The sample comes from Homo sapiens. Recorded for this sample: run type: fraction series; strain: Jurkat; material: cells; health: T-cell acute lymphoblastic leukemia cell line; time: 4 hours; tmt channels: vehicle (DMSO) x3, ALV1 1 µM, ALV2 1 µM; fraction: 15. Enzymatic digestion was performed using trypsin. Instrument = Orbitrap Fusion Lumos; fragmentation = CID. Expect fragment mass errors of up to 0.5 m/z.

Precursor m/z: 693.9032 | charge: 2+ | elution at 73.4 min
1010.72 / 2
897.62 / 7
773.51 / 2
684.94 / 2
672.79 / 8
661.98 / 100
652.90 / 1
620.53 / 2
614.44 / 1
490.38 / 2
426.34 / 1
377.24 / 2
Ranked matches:
* (tmt)-M(ox)LPSVPATAVR (confidence 90%)
Calculated mass: 1385.7904 Da
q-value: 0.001
Protein: Zinc finger MYM-type protein 4 (ZMYM4, Q5VZL5)
Order not shown by the fragments: P3-V5, P6-R11
Peak identities: y6 = 614.44 | y9 +PSV = 897.62 | y10 +L = 1010.72 | b1 +(tmt)-M(ox) = 377.24 | b2 +L = 490.38 | b5 +PSV = 773.51 | p-H2O²⁺ = 684.94